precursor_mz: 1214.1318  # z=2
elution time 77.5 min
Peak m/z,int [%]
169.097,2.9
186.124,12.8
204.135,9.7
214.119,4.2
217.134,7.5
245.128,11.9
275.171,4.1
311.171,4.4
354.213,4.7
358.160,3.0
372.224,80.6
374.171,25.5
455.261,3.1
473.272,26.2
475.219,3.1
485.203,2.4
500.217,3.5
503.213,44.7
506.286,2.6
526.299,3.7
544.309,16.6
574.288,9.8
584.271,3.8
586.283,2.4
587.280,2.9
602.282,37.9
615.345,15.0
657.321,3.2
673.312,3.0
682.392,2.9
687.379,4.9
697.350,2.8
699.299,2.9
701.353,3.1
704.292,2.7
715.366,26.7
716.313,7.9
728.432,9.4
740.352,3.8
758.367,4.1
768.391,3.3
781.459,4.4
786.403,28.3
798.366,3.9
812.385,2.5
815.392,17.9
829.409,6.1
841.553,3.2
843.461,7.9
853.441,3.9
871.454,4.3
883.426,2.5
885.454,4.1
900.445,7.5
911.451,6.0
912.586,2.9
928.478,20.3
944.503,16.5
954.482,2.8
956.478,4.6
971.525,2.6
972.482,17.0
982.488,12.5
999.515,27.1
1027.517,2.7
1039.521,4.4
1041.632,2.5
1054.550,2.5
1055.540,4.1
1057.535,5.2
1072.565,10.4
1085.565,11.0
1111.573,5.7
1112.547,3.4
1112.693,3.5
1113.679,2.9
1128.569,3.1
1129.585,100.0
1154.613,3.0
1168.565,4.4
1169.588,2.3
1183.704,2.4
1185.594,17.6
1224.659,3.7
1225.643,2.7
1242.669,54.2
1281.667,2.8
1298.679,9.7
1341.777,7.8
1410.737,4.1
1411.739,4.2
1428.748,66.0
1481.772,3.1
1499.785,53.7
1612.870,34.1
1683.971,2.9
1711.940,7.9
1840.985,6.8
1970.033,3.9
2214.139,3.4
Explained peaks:
y2 +GK	204.135
y3 +A	275.171
y4 +P	372.224
y5 +T	473.272
y6 +A	544.309
y7 +A	615.345
y8 +L	728.432
y9 +D	843.461
y10 +T	944.503
y11 +Q	1072.565
y12 +G	1129.585
y13 +I	1242.669
y14 +W	1428.748
y15 +A	1499.785
y16 +L	1612.870
y17 +V	1711.940
y18 +E	1840.985
y19 +E	1970.033
y21 +PF	2214.139
b2 +NV	214.119
b3 +P	311.171
b5 +FE	587.280
b7 +EV	815.392
b8 +L	928.478
b9 +A	999.515
b10 +W	1185.594
b11 +I	1298.679
y4-H2O	354.213
y5-H2O	455.261
y6-H2O	526.299
y11-H2O	1054.550
y11-NH3	1055.540
y12-H2O	1111.573
y13-H2O	1224.659
y13-NH3	1225.643
y14-H2O	1410.737
y15-H2O	1481.772
b6-NH3	699.299
b7-NH3	798.366
b8-NH3	911.451
b9-NH3	982.488
b10-NH3	1168.565
a2	186.124
a9	971.525
int PA	169.097
int PF-CO	217.134
int PF	245.128
int EEV	358.160
int PFE	374.171
int PFEE	503.213
int PFEEV	602.282
int PFEEVL	715.366
y14-H2O isotope	1411.739
Candidates, best first:
1) NVPFEEVLAWIGQTDLAATPAGK [0.99]
PTMs: none
Mass error: +0.4 ppm
Matched intensity: 80%
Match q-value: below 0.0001
From protein: Glutathione S-transferase (H16_A1103, Q0KCM7)
Taxon: Cupriavidus necator
Neutral mass: 2426.249 Da
Stretches of unproven order: N1-V2, G22-K23

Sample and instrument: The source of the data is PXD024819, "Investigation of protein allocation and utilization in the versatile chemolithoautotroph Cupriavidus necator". The sample analysed here came from Cupriavidus necator H16. Sample conditions: strain: H16 (DSM 428); genome: GCA_000009285.2; material: whole cells; setting: chemostat steady state; medium: minimal medium, ammonium limitation (fructose carbon source); dilution rate: 0.25 per hour. The protease used was trypsin. The instrument in this experiment was Q Exactive HF; ions were fragmented by HCD.